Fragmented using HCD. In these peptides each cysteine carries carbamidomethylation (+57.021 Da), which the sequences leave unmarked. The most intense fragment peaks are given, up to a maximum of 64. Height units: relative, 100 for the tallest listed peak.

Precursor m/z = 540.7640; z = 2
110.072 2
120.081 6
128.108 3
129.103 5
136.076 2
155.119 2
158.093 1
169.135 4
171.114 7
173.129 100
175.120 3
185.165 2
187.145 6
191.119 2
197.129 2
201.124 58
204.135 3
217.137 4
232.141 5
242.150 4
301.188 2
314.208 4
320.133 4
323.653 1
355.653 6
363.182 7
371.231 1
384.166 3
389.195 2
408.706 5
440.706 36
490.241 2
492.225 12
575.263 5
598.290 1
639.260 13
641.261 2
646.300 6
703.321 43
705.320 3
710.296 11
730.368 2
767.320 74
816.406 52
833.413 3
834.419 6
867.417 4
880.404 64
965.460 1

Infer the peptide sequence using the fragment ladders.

The 2+ precursor ion, m/z 540.7640, has neutral mass 1079.513 Da.

y ladder (C-terminus first), start = water + proton (19.018):
y1 175.120: +156.102 = R
y2 232.141: +57.021 = G
y3 363.182: +131.041 = M
y4 492.225: +129.043 = E
y5 639.260: +147.035 = M(+15.99)
y6 710.296: +71.036 = A
y7 767.320: +57.024 = G
y8 880.404: +113.084 = L/I
Interval from the last y ion to the full peptide (MH+): 200.12 = perhaps L/I + S, or T + V (order unknown)

b-ion ladder, read starting at the N-terminus, from a single proton (1.007):
b2 201.124: +200.117 = perhaps L/I + S, or T + V (order unknown)
b3 314.208: +113.084 = L/I
b4 371.231: +57.023 = G

Together the steps give [200.117]LGAM(+15.99)EMGR, with each open stretch written as its mass. I and L are not distinguished.

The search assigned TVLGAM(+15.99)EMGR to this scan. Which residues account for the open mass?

200.117 Da is TV, whose residues add up to 200.116.
Calculated mass 1079.510 Da; observed 1079.513 Da.

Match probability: 0.99
Assignments:
158.093  y1-NH3
171.114  int(LG)
173.129  a2
175.120  y1
201.124  b2
232.141  y2
242.150  int(LGA)
314.208  b3
320.133  y5²⁺
323.653  y6-CH4SO²⁺
355.653  y6²⁺
363.182  y3
371.231  b4
384.166  y7²⁺
408.706  y8-CH4SO²⁺
440.706  y8²⁺
490.241  y9²⁺
492.225  y4
575.263  y5-CH4SO
639.260  y5
646.300  y6-CH4SO
703.321  y7-CH4SO
710.296  y6
767.320  y7
816.406  y8-CH4SO
880.404  y8